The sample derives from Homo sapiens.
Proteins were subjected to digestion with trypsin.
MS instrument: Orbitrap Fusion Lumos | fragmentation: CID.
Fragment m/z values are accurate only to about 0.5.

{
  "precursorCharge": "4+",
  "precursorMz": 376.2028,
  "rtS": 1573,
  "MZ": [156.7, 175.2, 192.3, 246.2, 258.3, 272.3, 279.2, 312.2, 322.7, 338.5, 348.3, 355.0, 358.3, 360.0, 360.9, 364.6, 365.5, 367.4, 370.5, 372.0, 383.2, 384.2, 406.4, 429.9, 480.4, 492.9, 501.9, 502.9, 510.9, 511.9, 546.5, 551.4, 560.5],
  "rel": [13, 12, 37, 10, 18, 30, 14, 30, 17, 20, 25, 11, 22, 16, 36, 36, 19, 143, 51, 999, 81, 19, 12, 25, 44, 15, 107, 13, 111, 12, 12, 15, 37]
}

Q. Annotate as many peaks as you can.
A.
y2: 312.2
y3: 383.2
y3 2+: 192.3
y9 2+: 480.4
b2 2+: 272.3
b7 2+: 510.9
b8 2+: 560.5
b7-H2O 2+: 501.9
parent-H2O 4+: 372.0
y3 13C: 384.2

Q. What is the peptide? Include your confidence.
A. (+304.21)-THTTMSGVAHR
ID confidence: firm
Could also be: none

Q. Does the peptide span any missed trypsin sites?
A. No site was missed.

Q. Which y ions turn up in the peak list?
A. y2, y3 and y9.